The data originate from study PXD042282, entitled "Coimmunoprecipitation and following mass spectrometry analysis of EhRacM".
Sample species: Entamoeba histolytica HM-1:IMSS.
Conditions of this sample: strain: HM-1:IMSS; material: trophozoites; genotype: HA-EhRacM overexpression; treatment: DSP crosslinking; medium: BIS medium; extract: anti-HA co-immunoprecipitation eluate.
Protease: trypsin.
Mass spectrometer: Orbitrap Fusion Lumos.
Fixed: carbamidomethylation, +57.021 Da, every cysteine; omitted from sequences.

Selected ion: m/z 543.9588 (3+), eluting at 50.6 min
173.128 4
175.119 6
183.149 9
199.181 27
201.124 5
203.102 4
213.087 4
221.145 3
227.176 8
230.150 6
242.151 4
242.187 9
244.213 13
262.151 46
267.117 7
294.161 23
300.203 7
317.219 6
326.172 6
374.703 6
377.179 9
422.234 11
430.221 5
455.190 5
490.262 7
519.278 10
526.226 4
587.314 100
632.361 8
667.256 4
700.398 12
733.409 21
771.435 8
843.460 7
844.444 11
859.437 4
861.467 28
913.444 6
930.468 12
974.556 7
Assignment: LKYPDNQALPIDSR - 0.99
Theoretical neutral mass: 1628.8522 Da | Mass error: +1.4 ppm | Intensity explained: 55% | Cleavages seen: 8 of 13 | From protein: phosphatidylinositol 3-kinase (EHI_095130, C4M4S6) | Protein's organism: Entamoeba histolytica | Neutral mass: 1628.855 Da | Residues the ladder does not order: L1-K2, Y3-Q7
Assignments:
173.128 4 unknown
175.119 6 y1
183.149 9 unknown
199.181 27 unknown
201.124 5 unknown
203.102 4 unknown
213.087 4 int(PD)
221.145 3 unknown
227.176 8 unknown
230.150 6 unknown
242.151 4 unknown
242.187 9 b2
244.213 13 unknown
262.151 46 y2
267.117 7 unknown
294.161 23 y5(2+)
300.203 7 unknown
317.219 6 unknown
326.172 6 int(PID)
374.703 6 unknown
377.179 9 y3
422.234 11 unknown
430.221 5 b7(2+)
455.190 5 int(PDNQ)
490.262 7 y4
519.278 10 unknown
526.226 4 int(PDNQA)
587.314 100 y5
632.361 8 unknown
667.256 4 unknown
700.398 12 y6
733.409 21 unknown
771.435 8 y7
843.460 7 unknown
844.444 11 unknown
859.437 4 b7
861.467 28 unknown
913.444 6 b8-NH3
930.468 12 b8
974.556 7 unknown
Probable second peptide in the scan: ILQTISDGIK, charge 2, m/z 544.32; its peaks: 227.176 -> b2, 317.219 -> y3, 519.278 -> y5, 632.361 -> y6, 733.409 -> y7, 861.467 -> y8, 974.556 -> y9